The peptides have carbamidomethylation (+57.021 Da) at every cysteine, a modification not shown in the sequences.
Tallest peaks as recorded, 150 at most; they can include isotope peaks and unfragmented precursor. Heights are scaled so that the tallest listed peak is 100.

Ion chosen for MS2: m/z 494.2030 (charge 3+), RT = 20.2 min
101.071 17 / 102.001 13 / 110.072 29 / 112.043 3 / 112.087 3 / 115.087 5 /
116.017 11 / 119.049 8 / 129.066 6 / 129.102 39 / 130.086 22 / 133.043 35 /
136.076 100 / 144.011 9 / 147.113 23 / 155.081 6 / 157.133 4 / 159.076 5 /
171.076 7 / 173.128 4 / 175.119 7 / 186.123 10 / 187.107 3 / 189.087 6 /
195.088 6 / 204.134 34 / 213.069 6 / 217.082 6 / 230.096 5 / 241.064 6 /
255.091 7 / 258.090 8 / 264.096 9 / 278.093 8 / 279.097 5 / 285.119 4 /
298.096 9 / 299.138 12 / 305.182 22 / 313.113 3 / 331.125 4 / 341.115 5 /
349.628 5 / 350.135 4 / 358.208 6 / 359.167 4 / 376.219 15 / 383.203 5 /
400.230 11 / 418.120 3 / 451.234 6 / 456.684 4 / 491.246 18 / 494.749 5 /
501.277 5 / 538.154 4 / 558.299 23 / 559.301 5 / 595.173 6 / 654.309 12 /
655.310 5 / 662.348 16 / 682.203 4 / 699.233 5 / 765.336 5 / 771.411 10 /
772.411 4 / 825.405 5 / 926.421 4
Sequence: CPCHGSQYDATGK [very strong]
Elemental formula: C59H89N19O22S2
Monoisotopic mass: 1479.5871 Da
Mass error: +0.0 ppm
Cleavages seen: 10 of 12
From protein: Cytochrome b6-f complex iron-sulfur subunit (petC, Q31NV7)
Observed mass: 1479.587 Da
Ions assigned:
m/z 147.11: y1+
m/z 204.13: y2+
m/z 305.18: y3+
m/z 376.22: y4+
m/z 491.25: y5+
m/z 654.31: y6+
m/z 926.42: y9+
m/z 258.09: b2+
m/z 418.12: b3+
m/z 278.09: b4++
m/z 699.23: b6+
m/z 129.10: y1-H2O+
m/z 130.09: y1-NH3+
m/z 186.12: y2-H2O+
m/z 187.11: y2-NH3+
m/z 358.21: y4-H2O+
m/z 765.34: y7-NH3+
m/z 341.12: b6-H2O++
m/z 133.04: a1+
m/z 230.10: a2+
m/z 159.08: int(TG)
m/z 195.09: int(HG)
m/z 279.10: int(YD)
m/z 298.10: int(CH)
m/z 350.14: int(YDA)
m/z 101.07: imm Q
m/z 110.07: imm H
m/z 136.08: imm Y
m/z 655.31: y6+ M+1

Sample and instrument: The sample analysed here came from Synechococcus elongatus PCC 7942 = FACHB-805. The sample: strain: PCC 7942; material: isolated thylakoid membranes; genotype: wild type; medium: BG11; treatment: growth light (40 µmol photons m-2 s-1); time: 14 days. The peptides result from digestion with trypsin. The instrument used was Q Exactive.